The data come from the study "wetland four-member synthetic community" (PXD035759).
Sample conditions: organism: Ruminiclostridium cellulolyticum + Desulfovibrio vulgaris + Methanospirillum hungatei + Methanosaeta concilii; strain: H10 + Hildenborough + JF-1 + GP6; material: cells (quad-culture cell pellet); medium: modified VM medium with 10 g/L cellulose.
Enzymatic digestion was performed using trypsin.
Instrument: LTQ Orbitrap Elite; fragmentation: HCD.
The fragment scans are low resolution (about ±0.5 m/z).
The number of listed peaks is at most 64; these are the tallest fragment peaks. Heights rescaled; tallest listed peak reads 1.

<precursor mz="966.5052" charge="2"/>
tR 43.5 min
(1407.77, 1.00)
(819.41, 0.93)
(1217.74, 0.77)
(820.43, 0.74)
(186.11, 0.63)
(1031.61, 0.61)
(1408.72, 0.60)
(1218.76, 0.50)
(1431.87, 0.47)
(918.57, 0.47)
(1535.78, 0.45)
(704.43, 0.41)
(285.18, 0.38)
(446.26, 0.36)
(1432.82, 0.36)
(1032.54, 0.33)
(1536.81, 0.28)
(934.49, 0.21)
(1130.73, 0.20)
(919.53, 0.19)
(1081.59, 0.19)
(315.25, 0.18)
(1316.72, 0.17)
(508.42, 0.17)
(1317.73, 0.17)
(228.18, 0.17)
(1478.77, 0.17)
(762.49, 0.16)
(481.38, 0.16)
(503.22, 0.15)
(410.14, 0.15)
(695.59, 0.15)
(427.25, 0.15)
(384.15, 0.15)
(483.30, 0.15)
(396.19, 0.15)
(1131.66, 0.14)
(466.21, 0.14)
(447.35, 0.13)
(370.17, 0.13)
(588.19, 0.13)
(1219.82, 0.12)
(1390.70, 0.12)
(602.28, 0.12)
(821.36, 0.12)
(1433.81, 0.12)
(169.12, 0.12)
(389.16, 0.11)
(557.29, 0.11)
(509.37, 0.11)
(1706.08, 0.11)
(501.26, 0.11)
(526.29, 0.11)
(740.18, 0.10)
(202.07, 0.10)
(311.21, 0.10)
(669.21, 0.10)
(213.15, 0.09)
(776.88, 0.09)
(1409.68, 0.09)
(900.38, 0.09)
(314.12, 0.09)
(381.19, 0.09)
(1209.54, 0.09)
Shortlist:
  INSSVDVSVLVGSNDGLTR, 99%
Modified residues: none | Elemental formula: C80H138N24O31 | Monoisotopic mass: 1930.9960 Da | Intensity explained: 42% | Source protein: Ig-like, group 2 (Ccel_3406, B8I1Q9) | Residues: 784-802 | Measured neutral mass: 1930.996 Da | Order taken from the database: I1-N2, S4-V5, S13-D15, G16-R19
Marked peaks:
m/z 819.41: y8
m/z 1217.74: y12
m/z 1031.61: y10
m/z 1218.76: y12+i
m/z 1431.87: y14
m/z 918.57: y9
m/z 446.26: y4
m/z 1432.82: y14+i
m/z 1032.54: y10+i
m/z 1130.73: y11
m/z 919.53: y9+i
m/z 315.25: b3
m/z 1316.72: y13
m/z 1317.73: y13+i
m/z 228.18: b2
m/z 762.49: y7
m/z 483.30: b5-H2O
m/z 1131.66: y11+i
m/z 447.35: y4+i
m/z 501.26: b5